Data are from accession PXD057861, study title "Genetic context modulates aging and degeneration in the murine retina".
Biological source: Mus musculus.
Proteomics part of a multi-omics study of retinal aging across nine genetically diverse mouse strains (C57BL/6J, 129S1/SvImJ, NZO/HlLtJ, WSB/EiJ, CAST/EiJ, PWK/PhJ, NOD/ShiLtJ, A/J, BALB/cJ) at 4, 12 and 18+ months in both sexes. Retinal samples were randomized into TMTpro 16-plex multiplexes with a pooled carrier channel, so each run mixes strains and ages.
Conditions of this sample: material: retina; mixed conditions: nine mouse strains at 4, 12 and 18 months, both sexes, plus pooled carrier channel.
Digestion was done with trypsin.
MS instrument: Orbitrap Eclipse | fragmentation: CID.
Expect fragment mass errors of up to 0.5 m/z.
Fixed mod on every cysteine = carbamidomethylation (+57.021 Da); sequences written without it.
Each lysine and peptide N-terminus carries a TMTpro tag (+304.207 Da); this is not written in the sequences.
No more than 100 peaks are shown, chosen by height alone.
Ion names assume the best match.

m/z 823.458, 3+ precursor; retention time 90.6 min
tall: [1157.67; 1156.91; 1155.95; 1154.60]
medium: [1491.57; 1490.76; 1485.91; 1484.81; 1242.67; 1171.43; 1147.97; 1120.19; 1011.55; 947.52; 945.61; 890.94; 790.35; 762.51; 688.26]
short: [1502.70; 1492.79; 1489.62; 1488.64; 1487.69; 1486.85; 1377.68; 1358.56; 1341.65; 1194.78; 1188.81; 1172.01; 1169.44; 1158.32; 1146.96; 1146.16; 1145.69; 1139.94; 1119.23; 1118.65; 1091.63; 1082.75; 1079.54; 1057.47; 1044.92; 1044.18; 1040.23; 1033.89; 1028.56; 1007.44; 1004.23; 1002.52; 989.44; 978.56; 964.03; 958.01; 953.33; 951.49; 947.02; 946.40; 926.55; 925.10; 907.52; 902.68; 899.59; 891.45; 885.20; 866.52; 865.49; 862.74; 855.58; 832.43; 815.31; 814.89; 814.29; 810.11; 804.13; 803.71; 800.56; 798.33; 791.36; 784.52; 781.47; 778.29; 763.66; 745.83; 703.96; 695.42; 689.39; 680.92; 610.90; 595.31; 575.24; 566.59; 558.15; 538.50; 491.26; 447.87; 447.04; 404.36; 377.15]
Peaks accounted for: 491.26 b2 | 575.24 y5 | 688.26 y6 | 762.51 b9^2+ | 778.29 b5 | 781.47 y11^2+ | 890.94 b11^2+ | 902.68 y13^2+ | 907.52 b6 | 945.61 y8 | 947.52 b12^2+ | 978.56 b7 | 1011.55 b13^2+ | 1091.63 b8 | 1147.97 b16^2+ | 1377.68 y9 | 1490.76 y10 | 1491.57 y10 iso1
First choice: GESSLEALKQELQGSQR
Confidence: secure, 99%
Elemental formula: C92[13C]14H180N26[15N]4O36 | Matched intensity: 21% | Bonds covered: 11 of 16 | Protein: Rootletin (Crocc, Q8CJ40) | Position in protein: 1335-1351 | Measured neutral mass: 2467.352 Da | Order not shown by the fragments: G1-E2, Q10-E11, G14-Q16